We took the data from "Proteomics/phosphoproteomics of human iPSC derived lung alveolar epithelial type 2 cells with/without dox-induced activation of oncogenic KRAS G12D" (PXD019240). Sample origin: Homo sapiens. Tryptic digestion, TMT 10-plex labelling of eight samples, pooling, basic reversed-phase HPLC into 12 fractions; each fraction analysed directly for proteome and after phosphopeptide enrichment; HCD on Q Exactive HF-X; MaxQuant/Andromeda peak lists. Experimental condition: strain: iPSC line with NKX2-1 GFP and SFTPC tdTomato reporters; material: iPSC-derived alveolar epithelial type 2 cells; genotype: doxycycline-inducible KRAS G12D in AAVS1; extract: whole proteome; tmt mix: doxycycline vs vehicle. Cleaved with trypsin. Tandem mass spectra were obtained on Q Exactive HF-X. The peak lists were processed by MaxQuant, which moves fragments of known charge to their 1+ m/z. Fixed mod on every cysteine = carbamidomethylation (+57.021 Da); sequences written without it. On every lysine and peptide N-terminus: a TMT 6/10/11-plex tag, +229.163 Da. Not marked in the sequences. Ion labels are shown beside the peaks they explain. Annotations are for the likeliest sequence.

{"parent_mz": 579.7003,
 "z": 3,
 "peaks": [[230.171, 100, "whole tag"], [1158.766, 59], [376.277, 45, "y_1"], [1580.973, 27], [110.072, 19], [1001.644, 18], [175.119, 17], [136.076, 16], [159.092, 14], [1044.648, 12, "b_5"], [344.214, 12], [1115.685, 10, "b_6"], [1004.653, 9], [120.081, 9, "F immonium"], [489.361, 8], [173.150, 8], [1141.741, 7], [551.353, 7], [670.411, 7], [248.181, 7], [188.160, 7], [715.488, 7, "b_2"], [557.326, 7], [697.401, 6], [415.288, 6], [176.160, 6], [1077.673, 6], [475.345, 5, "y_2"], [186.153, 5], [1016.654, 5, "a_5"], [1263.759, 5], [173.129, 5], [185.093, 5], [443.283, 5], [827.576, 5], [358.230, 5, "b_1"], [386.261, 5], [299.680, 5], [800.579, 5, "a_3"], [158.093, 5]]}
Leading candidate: QKISEAFVK
Estimated probability: 99%
Lower-ranked matches: n/a
Share of listed intensity explained: 39%; Bond coverage: 6 of 8; Protein match: E3 ubiquitin-protein ligase DTX3L (DTX3L, Q8TDB6); Organism: Homo sapiens; Measured neutral mass: 1736.079 Da; Order not fixed by the main ion series: I3-E5